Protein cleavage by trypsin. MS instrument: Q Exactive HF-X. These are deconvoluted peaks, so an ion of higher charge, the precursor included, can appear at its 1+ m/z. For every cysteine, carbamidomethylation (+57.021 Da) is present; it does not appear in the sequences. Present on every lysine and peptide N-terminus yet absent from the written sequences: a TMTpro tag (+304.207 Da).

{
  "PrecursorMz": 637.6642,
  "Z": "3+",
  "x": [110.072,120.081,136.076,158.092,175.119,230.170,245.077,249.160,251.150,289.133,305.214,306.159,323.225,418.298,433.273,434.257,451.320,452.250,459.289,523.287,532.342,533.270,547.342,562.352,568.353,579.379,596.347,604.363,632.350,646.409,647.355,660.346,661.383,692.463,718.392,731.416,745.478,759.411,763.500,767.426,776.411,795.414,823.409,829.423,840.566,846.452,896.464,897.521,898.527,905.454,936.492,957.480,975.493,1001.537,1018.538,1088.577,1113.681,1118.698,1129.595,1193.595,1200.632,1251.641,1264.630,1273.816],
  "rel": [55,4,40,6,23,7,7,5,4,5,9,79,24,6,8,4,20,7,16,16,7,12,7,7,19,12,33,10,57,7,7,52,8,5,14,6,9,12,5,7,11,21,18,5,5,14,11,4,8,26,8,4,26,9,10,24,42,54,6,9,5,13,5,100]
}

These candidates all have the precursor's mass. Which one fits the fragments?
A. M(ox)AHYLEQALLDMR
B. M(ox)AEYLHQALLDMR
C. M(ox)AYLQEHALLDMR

Best fit: A

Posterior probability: 0.99
Annotation: {"immonium H": 110.072, "immonium Y": 136.076, "y1-NH3+": 158.092, "y1+": 175.119, "y2-NH3+": 289.133, "cleaved tag": 305.214, "y2+": 306.159, "b1+": 452.250, "b2-CH4SO+": 459.289, "b2+": 523.287, "b6++": 533.270, "b3-CH4SO+": 596.347, "a3+": 632.350, "y5+": 647.355, "b3+": 660.346, "y6+": 718.392, "b4-CH4SO+": 759.411, "a4+": 795.414, "b4+": 823.409, "y7-NH3+": 829.423, "y7+": 846.452, "b5+": 936.492, "y8-H2O+": 957.480, "y8+": 975.493, "b6-CH4SO+": 1001.537, "y9+": 1088.577, "b7-CH4SO+": 1129.595, "b7+": 1193.595, "b8-CH4SO+": 1200.632, "y10+": 1251.641, "b8+": 1264.630}